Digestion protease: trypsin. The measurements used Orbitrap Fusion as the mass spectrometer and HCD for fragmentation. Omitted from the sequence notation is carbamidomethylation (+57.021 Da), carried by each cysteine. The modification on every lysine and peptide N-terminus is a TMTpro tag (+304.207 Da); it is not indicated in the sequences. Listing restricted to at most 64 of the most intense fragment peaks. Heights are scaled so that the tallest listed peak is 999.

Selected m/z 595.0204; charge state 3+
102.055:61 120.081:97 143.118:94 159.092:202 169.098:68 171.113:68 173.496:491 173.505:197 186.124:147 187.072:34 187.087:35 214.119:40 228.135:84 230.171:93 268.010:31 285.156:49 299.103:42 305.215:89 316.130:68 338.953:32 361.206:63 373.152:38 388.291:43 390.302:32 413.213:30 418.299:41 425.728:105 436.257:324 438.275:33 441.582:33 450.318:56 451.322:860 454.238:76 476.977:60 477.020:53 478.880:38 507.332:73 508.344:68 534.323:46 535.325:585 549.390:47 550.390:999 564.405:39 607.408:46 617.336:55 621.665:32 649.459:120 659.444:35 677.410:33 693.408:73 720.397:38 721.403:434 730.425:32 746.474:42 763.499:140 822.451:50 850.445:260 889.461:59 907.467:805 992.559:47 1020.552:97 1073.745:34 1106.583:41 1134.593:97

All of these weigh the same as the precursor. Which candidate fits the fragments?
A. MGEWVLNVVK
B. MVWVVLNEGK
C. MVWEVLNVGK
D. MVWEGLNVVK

Option D, MVWEGLNVVK.

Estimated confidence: 0.99
Peak assignments: 451.322 -> y1; 550.390 -> y2; 649.459 -> y3; 763.499 -> y4; 436.257 -> b1; 535.325 -> b2; 721.403 -> b3; 850.445 -> b4; 907.467 -> b5; 1020.552 -> b6; 1134.593 -> b7; 746.474 -> y4-NH3; 889.461 -> b5-H2O; 507.332 -> a2; 693.408 -> a3; 822.451 -> a4; 992.559 -> a6; 143.118 -> GL-CO internal; 171.113 -> GL internal; 186.124 -> NV-CO internal; 187.072 -> EG internal; 214.119 -> NV internal; 228.135 -> LN internal; 285.156 -> GLN internal; 316.130 -> WE internal; 373.152 -> WEG internal; 102.055 -> Imm-E; 159.092 -> Imm-W; 305.215 -> whole tag